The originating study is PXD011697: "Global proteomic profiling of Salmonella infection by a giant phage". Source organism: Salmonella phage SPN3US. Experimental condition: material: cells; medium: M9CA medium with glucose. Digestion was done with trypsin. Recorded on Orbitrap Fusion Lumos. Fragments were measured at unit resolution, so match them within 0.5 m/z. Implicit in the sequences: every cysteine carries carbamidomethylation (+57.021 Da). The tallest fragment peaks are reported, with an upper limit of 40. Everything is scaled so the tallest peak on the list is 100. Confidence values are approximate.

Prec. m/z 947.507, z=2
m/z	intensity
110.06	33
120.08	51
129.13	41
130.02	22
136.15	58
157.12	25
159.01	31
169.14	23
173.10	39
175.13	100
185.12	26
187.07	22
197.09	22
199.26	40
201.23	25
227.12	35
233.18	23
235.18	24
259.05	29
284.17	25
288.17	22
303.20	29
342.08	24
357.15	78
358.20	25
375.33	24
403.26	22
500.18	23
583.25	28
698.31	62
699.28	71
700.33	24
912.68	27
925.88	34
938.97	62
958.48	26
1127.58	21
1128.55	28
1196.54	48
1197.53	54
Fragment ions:
ion	m/z
y1 +R	175.13
y5	699.28
y10	1196.54
b2 +VT	201.23
b3 +R	357.15
b5 +PE	583.25
b6 +D	698.31
y1-H2O	157.12
y2-NH3	259.05
a2	173.10
imm(F)	120.08
imm(Y)	136.15
b3 iso1	358.20
y5 iso1	700.33
Shortlist:
1. VTRPEDLALAEFYLTR | probable
Chemical formula: C86H136N22O26 | Explained intensity: 47% | Backbone bonds with an ion: 6 of 15 | Precursor neutral mass: 1892.999 Da